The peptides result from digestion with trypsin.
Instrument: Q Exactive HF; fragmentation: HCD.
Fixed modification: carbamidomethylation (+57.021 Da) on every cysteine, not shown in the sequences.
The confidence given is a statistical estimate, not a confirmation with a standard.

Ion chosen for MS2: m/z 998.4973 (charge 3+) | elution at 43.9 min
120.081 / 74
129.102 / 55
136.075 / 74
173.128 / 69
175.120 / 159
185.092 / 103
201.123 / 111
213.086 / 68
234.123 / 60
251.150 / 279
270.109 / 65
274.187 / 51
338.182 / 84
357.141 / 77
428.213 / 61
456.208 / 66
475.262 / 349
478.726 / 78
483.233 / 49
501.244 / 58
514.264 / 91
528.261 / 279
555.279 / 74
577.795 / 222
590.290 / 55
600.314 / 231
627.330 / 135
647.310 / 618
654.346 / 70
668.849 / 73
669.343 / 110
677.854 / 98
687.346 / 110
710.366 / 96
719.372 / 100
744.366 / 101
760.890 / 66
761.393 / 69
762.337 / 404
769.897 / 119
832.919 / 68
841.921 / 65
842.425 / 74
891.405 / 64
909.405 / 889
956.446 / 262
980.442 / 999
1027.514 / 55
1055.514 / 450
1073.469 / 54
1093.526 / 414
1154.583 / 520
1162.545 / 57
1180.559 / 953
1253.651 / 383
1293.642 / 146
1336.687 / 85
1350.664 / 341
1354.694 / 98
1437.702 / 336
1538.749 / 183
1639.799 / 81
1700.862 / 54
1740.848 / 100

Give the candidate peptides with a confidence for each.
LHSYVSGPDVVVTTTSGISLAFDGDSNVR [0.99]

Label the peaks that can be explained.
120.081 is imm(F), 136.075 is imm(Y), 173.128 is int(VT-CO), 175.120 is y1, 185.092 is int(PD-CO), 201.123 is int(VT), 213.086 is int(PD), 251.150 is b2, 270.109 is int(GPD), 274.187 is y2, 338.182 is b3, 357.141 is int(SGPD), 475.262 is y4, 478.726 is b9(2+), 483.233 is b4-H2O, 501.244 is b4, 528.261 is b10(2+), 577.795 is b11(2+), 590.290 is y5, 600.314 is b5, 627.330 is b12(2+), 647.310 is y6, 668.849 is b13-H2O(2+), 677.854 is b13(2+), 687.346 is b6, 719.372 is b14-H2O(2+), 744.366 is b7, 762.337 is y7, 769.897 is b15-H2O(2+), 841.921 is b17-H2O(2+), 842.425 is b17-H2O(2+)+i, 909.405 is y8, 956.446 is b9, 980.442 is y9, 1027.514 is a10, 1055.514 is b10, 1093.526 is y10, 1154.583 is b11, 1162.545 is y11-H2O, 1180.559 is y11, 1253.651 is b12, 1293.642 is y12, 1336.687 is b13-H2O, 1350.664 is y13, 1354.694 is b13, 1437.702 is y14, 1538.749 is y15, 1639.799 is y16, 1700.862 is b17, 1740.848 is y17

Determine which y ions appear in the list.
y1, y2, y4, y5, y6, y7, y8, y9, y10, y11, y12, y13, y14, y15, y16 and y17.

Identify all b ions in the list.
b2, b3, b4, b5, b6, b7, b9, b10, b11, b12, b13 and b17.

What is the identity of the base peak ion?
m/z 980.442 is labelled y9, which refers to the last 9 residues (AFDGDSNVR), charge 1+.